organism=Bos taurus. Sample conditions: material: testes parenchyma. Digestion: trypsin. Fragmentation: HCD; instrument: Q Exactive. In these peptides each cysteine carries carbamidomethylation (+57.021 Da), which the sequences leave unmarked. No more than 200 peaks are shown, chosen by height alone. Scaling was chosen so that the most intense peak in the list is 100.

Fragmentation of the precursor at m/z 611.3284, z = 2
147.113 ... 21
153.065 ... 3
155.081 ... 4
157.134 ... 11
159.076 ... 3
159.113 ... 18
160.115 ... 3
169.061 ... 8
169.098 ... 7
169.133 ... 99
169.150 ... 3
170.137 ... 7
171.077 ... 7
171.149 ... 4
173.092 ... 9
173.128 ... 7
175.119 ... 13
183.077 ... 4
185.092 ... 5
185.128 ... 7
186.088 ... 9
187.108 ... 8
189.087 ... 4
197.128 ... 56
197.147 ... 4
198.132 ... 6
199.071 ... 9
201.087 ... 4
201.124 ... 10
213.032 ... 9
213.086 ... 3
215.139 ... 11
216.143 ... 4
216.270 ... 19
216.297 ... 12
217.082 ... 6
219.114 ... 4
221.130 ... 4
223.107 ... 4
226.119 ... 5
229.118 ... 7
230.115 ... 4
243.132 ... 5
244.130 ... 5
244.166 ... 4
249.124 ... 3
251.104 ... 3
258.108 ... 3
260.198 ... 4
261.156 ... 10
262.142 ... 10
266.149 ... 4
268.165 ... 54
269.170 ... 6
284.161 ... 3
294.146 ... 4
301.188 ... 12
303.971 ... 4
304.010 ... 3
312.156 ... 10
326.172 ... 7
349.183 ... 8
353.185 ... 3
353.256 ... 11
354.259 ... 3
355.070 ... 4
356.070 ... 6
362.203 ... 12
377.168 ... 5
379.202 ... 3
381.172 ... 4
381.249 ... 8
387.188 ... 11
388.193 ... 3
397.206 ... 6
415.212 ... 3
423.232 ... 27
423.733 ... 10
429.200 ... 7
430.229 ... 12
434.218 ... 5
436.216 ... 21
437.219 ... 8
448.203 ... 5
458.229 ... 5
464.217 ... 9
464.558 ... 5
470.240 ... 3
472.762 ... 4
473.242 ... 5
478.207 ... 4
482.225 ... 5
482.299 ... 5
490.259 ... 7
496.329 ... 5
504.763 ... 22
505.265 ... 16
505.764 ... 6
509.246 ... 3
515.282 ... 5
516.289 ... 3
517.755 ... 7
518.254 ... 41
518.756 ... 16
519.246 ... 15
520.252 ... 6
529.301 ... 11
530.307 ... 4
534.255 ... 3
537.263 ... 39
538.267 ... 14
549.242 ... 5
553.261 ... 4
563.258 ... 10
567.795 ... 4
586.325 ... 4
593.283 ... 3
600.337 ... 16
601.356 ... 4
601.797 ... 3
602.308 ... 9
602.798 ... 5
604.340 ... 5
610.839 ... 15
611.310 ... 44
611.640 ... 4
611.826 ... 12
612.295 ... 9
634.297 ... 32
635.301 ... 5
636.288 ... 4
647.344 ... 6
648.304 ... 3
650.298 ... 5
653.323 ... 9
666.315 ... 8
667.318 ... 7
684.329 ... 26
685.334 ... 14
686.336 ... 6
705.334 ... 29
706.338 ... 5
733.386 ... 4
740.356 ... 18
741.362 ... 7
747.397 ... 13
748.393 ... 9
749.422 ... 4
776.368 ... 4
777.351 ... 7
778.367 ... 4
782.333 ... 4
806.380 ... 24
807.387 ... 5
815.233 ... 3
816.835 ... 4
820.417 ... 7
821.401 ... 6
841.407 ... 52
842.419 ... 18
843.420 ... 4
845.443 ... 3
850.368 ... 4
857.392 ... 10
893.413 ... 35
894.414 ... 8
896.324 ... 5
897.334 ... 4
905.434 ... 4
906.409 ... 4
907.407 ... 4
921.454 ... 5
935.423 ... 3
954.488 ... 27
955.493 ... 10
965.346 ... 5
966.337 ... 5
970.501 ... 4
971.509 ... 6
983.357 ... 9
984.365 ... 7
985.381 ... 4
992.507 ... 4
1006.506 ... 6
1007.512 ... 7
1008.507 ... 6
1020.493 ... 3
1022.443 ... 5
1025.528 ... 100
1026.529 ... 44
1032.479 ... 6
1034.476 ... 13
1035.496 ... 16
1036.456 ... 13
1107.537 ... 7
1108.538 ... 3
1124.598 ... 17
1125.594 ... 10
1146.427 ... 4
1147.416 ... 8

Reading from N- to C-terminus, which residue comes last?
Lysine, i.e. K.

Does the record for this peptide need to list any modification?
Nope.

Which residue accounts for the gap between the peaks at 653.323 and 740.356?
Spacing 87.033 -> serine (S), residue mass 87.032.

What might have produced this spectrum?
#1 PVALTSYQTNK (confidence 99%)

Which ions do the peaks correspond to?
[(1025.528, "y9"), (169.133, "a2"), (197.128, "b2"), (268.165, "b3"), (841.407, "y7"), (1026.529, "y9 isotope"), (954.488, "y8"), (147.113, "y1"), (740.356, "y6"), (1124.598, "y10"), (362.203, "y3"), (353.256, "a4"), (955.493, "y8 isotope"), (261.156, "y2"), (1125.594, "y10 isotope"), (653.323, "y5"), (381.249, "b4"), (1007.512, "y9-H2O"), (170.137, "a2 isotope"), (490.259, "y4"), (741.362, "y6 isotope"), (269.170, "b3 isotope"), (198.132, "b2 isotope"), (1008.507, "y9-H2O isotope"), (244.130, "y2-NH3"), (482.299, "b5"), (354.259, "a4 isotope")]